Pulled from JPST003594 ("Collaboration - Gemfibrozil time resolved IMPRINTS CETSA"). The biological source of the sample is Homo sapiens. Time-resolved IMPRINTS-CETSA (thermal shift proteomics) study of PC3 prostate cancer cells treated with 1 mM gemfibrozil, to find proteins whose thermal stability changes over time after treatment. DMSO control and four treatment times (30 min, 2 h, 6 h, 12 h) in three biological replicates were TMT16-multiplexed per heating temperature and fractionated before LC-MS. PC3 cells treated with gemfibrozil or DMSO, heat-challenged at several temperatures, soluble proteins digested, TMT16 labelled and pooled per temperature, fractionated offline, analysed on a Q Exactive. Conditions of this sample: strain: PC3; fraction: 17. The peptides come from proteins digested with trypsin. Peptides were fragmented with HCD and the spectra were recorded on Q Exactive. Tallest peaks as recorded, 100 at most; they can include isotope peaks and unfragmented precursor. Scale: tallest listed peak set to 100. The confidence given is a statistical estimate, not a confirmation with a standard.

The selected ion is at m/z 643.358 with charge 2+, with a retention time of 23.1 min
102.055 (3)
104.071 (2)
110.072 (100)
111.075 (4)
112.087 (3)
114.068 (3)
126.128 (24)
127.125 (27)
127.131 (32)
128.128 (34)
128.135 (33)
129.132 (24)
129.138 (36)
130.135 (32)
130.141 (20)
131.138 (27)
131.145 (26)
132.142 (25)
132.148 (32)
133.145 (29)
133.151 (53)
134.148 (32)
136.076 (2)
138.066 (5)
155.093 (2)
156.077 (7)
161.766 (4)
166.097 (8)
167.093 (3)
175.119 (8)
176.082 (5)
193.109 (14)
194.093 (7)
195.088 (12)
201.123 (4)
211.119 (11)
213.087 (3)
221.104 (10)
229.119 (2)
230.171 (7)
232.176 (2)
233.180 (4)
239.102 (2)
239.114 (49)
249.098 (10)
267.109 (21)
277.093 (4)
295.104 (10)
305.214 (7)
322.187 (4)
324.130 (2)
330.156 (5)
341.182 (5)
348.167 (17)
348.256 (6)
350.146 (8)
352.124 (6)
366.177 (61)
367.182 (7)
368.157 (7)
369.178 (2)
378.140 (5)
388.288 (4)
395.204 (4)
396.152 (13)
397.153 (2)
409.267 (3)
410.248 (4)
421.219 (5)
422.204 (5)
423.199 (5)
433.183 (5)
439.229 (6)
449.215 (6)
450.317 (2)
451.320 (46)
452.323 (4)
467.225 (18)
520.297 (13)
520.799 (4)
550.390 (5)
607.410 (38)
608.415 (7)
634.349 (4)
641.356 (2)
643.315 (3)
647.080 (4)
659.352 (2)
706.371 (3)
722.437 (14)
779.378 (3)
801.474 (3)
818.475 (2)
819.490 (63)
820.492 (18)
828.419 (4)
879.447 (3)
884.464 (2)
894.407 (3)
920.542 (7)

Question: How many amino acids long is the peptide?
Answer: It contains 9 residues.

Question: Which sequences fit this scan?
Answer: VEHTPDGVK(+304.21) 0.99

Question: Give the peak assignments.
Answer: 102.055 is E immonium, 110.072 is H immonium, 111.075 is H immonium isotope, 126.128 is tag reporter, 127.125 is tag reporter, 127.131 is tag reporter, 128.128 is tag reporter, 128.135 is tag reporter, 129.132 is tag reporter, 129.138 is tag reporter, 130.135 is tag reporter, 130.141 is tag reporter, 131.138 is tag reporter, 131.145 is tag reporter, 132.142 is tag reporter, 132.148 is tag reporter, 133.145 is tag reporter, 133.151 is tag reporter, 134.148 is tag reporter, 201.123 is a2, 211.119 is HT-CO internal, 213.087 is PD internal, 221.104 is HT-H2O internal, 229.119 is b2, 239.114 is HT internal, 249.098 is EH-H2O internal, 267.109 is EH internal, 305.214 is tag ion, 348.167 is b3-H2O, 350.146 is EHT-H2O internal, 366.177 is b3, 367.182 is b3 isotope, 368.157 is EHT internal, 369.178 is PDGV internal, 410.248 is y5^2, 439.229 is a4, 449.215 is b4-H2O, 451.320 is y1, 452.323 is y1 isotope, 467.225 is b4, 520.297 is y7-H2O^2, 520.799 is y7-H2O^2 isotope, 550.390 is y2, 607.410 is y3, 608.415 is y3 isotope, 634.349 is p-H2O^2, 722.437 is y4, 801.474 is y5-H2O, 819.490 is y5, 820.492 is y5 isotope, 920.542 is y6

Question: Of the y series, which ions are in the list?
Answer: y1, y2, y3, y4, y5 and y6.

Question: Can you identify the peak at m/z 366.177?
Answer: m/z 366.177 is assigned as b3, that is, the first 3 residues (VEH), charge 1+.

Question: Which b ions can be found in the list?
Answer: b2, b3 and b4.

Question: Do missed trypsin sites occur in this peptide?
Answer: No.